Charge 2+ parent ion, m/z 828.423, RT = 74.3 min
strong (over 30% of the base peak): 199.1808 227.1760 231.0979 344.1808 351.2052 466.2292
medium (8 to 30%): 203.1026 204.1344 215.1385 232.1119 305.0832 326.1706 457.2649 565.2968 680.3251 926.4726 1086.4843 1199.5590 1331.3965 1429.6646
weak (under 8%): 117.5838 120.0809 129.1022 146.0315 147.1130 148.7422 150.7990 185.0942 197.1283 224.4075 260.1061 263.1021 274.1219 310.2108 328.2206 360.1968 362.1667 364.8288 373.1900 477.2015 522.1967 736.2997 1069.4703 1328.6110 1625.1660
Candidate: IITELC[+57.0215]VFDVDFGK
How sure: 99%
Other candidates: n/a
Modified residues: carbamidomethylation on C6
Chemical formula: C76H118N16O23S
Calculated monoisotopic mass: 1654.8276 Da
Intensity explained: 88%
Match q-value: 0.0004
Protein match: Succinyl-CoA:3-ketoacid-coenzyme A transferase (SMACR_05910, A0A8S8ZW97)
Position in protein: 469-482
Protein's organism: Sordaria macrospora
Neutral mass: 1654.831 Da
Order not shown by the fragments: V7-F8
Peak identities: 120.0809 (imm F); 129.1022 (y_1-H2O); 147.1130 (y_1); 197.1283 (int(IT-H2O)); 199.1808 (a_2); 203.1026 (int(TE-CO)); 204.1344 (y_2); 215.1385 (int(IT)); 227.1760 (b_2); 231.0979 (int(TE)); 232.1119 (int(C[+57.0215]V-CO)); 260.1061 (int(C[+57.0215]V)); 263.1021 (int(FD)); 274.1219 (int(LC[+57.0215])); 310.2108 (b_3-H2O); 326.1706 (int(ITE-H2O)); 328.2206 (b_3); 344.1808 (int(ITE)); 351.2052 (y_3); 373.1900 (int(LC[+57.0215]V)); 457.2649 (b_4); 466.2292 (y_4); 565.2968 (y_5); 680.3251 (y_6); 926.4726 (y_8); 1069.4703 (y_9-NH3); 1086.4843 (y_9); 1199.5590 (y_10); 1328.6110 (y_11); 1429.6646 (y_12)

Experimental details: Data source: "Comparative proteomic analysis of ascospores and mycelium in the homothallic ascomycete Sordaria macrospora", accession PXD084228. Taxonomy: Sordaria macrospora. The protease here was trypsin. Recorded with HCD fragmentation (instrument: Q Exactive HF).